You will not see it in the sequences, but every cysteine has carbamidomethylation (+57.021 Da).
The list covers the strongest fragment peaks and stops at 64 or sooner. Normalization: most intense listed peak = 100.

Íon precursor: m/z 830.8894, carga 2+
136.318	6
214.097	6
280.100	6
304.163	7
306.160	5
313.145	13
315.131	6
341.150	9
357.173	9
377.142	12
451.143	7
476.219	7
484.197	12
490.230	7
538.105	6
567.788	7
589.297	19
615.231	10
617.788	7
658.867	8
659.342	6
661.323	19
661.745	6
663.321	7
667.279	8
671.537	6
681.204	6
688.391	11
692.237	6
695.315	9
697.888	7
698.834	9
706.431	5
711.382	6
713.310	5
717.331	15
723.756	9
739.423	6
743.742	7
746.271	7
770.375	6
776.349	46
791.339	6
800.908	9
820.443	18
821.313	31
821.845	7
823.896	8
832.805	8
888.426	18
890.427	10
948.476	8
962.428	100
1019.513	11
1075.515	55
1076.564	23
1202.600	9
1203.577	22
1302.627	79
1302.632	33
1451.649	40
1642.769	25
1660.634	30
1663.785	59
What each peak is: y2 +ER = 304.163, y6 = 688.391, y8 +EM = 948.476, y9 +A = 1019.513, y12 +PEG = 1302.632, b8 = 713.310, b4-18 = 341.150
Putative IDs:
  AGTEPEGAEMSLALER	0.90
Modifications: none; Chemical formula: C68H113N19O27S; Theoretical neutral mass: 1659.7774 Da; Error: -7.9 ppm; Intensity explained: 8%; Cleavages seen: 5 of 15; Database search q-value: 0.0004; Protein match: Paralemmin 3 (PALM3, A0A3Q1LZW1); Location: 425-440; Protein's organism: Bos taurus; Measured neutral mass: 1659.764 Da; Order not fixed by the main ion series: A1-E4, P5-G7, E9-M10, S11-L14, E15-R16

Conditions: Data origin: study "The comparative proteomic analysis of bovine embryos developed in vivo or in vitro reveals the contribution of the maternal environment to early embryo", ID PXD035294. Sample organism: Bos taurus. Conditions of this sample: material: pool of 4 embryos; time: 4-6 cell stage. Digestion: trypsin. Analysis was carried out on timsTOF.